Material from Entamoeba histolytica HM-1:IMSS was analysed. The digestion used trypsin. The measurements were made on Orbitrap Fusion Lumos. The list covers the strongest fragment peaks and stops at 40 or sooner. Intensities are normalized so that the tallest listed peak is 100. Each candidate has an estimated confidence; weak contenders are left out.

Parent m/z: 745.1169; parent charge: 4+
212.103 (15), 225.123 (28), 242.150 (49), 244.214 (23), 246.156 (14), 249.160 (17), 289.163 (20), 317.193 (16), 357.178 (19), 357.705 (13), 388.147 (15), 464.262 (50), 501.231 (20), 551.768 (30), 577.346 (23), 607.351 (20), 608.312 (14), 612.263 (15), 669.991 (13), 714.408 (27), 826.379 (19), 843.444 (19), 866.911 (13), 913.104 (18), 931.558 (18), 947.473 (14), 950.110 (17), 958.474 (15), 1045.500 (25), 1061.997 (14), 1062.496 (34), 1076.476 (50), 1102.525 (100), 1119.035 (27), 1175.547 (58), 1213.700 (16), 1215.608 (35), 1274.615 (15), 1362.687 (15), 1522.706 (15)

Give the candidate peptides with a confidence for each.
LQDASNLLDDKLEC(cam)FIGSDEHIFAAR
Estimated confidence: near certain

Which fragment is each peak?
1102.53 [y10] | 464.26 [y4] | 242.15 [b2] | 1215.61 [y11] | 1062.50 [y18 2+ M+1] | 551.77 [y10 2+] | 225.12 [b2-NH3] | 714.41 [y6] | 1045.50 [y9] | 577.35 [y5] | 843.44 [y7] | 357.18 [b3] | 826.38 [y14 2+] | 317.19 [y3] | 1362.69 [y12] | 388.15 [int(DASN)] | 612.26 [b6-NH3] | 1522.71 [y13] | 958.47 [y8] | 1062.00 [y18 2+] | 608.31 [y11 2+] | 246.16 [y2] | 357.71 [y6 2+] | 669.99 [y17 3+]

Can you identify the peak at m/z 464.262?
The signal at m/z 464.262 corresponds to y4, namely the last 4 residues (FAAR), charge 1+.